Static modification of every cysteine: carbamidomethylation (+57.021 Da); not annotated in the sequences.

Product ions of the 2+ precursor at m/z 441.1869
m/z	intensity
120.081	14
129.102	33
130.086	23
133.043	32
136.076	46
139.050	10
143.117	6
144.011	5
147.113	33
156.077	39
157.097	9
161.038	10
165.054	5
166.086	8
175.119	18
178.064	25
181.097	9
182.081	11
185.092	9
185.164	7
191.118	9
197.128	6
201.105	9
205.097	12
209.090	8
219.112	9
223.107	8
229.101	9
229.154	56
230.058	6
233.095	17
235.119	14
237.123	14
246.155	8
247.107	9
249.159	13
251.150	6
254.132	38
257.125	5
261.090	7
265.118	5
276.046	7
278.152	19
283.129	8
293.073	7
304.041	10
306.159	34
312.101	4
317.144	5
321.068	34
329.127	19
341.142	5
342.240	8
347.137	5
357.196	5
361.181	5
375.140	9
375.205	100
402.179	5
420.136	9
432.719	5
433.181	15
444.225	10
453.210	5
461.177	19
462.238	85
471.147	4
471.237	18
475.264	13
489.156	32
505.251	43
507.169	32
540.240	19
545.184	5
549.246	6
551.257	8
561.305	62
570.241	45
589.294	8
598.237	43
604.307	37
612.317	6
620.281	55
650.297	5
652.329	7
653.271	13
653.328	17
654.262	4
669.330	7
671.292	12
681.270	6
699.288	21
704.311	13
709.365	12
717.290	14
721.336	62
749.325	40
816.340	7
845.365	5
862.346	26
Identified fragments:
y1: 147.11
y2: 278.15
y3: 375.21
y4: 462.24
y5: 561.31
y6: 721.34
b2: 321.07
b3: 420.14
b4: 507.17
y1-H2O: 129.10
y1-NH3: 130.09
y3-H2O: 357.20
y4-H2O: 444.23
y4-NH3^2: 223.11
y6-NH3: 704.31
b4-H2O: 489.16
a1: 133.04
a2: 293.07
internal-CVS-H2O: 329.13
internal-CVS: 347.14
Peptide: CCVSPMK
Confidence in the match: 0.99
Calculated mass: 880.3605 Da
Precursor error: -1.4 ppm
Intensity explained: 35%
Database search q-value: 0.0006
Termini: one end was not made by the enzyme

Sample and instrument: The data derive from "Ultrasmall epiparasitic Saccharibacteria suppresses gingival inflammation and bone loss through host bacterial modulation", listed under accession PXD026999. The sample derives from Schaalia odontolytica. The sample: material: cell wall; medium: brain heart infusion (BHI) broth; time: 24 h growth; extract: mutanolysin-released cell wall proteins. Proteolytic enzyme: trypsin. Measured on Orbitrap Fusion.